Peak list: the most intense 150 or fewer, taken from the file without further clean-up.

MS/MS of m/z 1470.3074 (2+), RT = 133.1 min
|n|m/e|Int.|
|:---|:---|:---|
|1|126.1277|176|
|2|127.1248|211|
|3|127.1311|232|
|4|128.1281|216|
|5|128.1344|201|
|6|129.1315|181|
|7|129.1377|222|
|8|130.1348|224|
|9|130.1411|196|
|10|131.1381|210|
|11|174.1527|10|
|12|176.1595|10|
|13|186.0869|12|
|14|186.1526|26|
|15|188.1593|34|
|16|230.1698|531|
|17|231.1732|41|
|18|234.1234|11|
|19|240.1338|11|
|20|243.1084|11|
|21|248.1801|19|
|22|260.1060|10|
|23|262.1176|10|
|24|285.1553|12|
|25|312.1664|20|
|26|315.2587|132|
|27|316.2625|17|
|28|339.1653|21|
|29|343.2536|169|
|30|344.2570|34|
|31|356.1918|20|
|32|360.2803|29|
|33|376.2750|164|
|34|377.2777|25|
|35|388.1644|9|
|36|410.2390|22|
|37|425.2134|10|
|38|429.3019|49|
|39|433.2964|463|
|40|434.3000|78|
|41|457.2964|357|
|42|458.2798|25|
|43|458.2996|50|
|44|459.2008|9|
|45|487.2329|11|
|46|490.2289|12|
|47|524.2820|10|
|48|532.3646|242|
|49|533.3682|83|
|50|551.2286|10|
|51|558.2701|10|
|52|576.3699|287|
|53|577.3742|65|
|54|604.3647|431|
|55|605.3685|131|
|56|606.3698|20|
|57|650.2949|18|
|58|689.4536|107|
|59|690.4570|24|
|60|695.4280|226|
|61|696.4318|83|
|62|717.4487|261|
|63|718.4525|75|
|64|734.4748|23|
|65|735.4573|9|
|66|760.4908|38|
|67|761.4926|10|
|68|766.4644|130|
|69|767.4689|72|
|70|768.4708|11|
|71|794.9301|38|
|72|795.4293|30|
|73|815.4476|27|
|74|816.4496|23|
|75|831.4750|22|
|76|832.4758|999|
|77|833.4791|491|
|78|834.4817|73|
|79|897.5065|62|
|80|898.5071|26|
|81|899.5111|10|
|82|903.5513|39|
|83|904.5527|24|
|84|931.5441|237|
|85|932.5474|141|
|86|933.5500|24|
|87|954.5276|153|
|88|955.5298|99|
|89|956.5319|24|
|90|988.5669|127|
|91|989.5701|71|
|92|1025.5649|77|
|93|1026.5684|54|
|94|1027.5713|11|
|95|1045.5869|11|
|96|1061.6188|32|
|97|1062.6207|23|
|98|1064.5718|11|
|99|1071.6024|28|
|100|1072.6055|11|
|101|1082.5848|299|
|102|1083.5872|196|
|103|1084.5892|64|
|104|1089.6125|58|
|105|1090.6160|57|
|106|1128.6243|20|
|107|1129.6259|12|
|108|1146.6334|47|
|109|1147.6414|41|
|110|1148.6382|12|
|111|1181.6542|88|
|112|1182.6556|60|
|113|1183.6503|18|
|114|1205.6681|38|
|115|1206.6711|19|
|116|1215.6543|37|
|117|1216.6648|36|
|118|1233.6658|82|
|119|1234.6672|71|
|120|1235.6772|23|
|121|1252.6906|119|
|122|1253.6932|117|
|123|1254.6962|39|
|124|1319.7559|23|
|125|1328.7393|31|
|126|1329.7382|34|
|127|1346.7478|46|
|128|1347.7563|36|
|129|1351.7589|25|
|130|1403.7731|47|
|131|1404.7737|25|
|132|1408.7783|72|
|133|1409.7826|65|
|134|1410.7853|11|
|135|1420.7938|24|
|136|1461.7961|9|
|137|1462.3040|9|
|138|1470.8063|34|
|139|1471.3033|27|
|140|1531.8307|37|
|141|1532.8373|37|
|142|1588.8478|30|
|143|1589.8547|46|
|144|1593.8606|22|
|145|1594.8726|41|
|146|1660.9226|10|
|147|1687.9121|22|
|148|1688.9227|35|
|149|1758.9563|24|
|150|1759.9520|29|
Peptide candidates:
1) [TMT6plex]-LNFIDVGTGSLGQGVAVGAGMAYVGK[TMT6plex] [0.99]
Modified residues: a TMT 6/10/11-plex tag on the N-terminus and a TMT 6/10/11-plex tag on K26; Molecular formula: C126[13C]8H217N31[15N]2O38S; Monoisotopic mass: 2938.5992 Da; Precursor error: +0.4 ppm; Bond coverage: 25 of 25; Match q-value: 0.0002; Stretches of unproven order: none
Ions assigned:
126.13: reporter
127.12: reporter
127.13: reporter
128.13: reporter
128.13: reporter
129.13: reporter
129.14: reporter
130.13: reporter
130.14: reporter
131.14: reporter
186.09: int(GQ)
230.17: whole tag
231.17: whole tag isotope
234.12: int(NF-CO)
243.11: int(GQG)
260.11: int(AGM)
262.12: int(NF)
285.16: int(QGV)
315.26: a1
316.26: a1 isotope
343.25: b1
344.26: b1 isotope
356.19: int(LGQG)
376.28: y1
377.28: y1 isotope
429.30: a2
433.30: y2
434.30: y2 isotope
457.30: b2
458.30: b2 isotope
490.23: int(NFID)
532.36: y3
533.37: y3 isotope
576.37: a3
577.37: a3 isotope
604.36: b3
605.37: b3 isotope
606.37: b3 2nd isotope
689.45: a4
690.46: a4 isotope
695.43: y4
696.43: y4 isotope
717.45: b4
718.45: b4 isotope
766.46: y5
767.47: y5 isotope
768.47: y5 2nd isotope
815.45: b5-NH3
816.45: b5-NH3 isotope
832.48: b5
833.48: b5 isotope
834.48: b5 2nd isotope
897.51: y6
898.51: y6 isotope
899.51: y6 2nd isotope
903.55: a6
904.55: a6 isotope
931.54: b6
932.55: b6 isotope
933.55: b6 2nd isotope
954.53: y7
955.53: y7 isotope
956.53: y7 2nd isotope
988.57: b7
989.57: b7 isotope
1025.56: y8
1026.57: y8 isotope
1027.57: y8 2nd isotope
1061.62: a8
1062.62: a8 isotope
1071.60: b8-H2O
1072.61: b8-H2O isotope
1082.58: y9
1083.59: y9 isotope
1084.59: y9 2nd isotope
1089.61: b8
1090.62: b8 isotope
1128.62: b9-H2O
1129.63: b9-H2O isotope
1146.63: b9
1147.64: b9 isotope
1148.64: b9 2nd isotope
1181.65: y10
1182.66: y10 isotope
1183.65: y10 2nd isotope
1205.67: a10
1206.67: a10 isotope
1215.65: b10-H2O
1216.66: b10-H2O isotope
1233.67: b10
1234.67: b10 isotope
1235.68: b10 2nd isotope
1252.69: y11
1253.69: y11 isotope
1254.70: y11 2nd isotope
1328.74: b11-H2O
1329.74: b11-H2O isotope
1346.75: b11
1347.76: b11 isotope
1351.76: y12
1403.77: b12
1404.77: b12 isotope
1408.78: y13
1409.78: y13 isotope
1410.79: y13 2nd isotope
1461.80: prec-NH3(2+)
1462.30: prec-NH3(2+) isotope
1531.83: b13
1532.84: b13 isotope
1588.85: b14
1589.85: b14 isotope
1593.86: y15
1594.87: y15 isotope
1687.91: b15
1688.92: b15 isotope
1758.96: b16
1759.95: b16 isotope

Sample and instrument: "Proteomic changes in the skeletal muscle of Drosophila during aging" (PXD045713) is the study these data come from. The sample derives from Drosophila melanogaster. Experimental condition: run type: fraction series; strain: w1118; material: thorax (skeletal muscle), male; mixed conditions: age 1 week and 8 weeks; fraction: 13. The enzyme used for digestion was trypsin. Instrument: Orbitrap Fusion, HCD.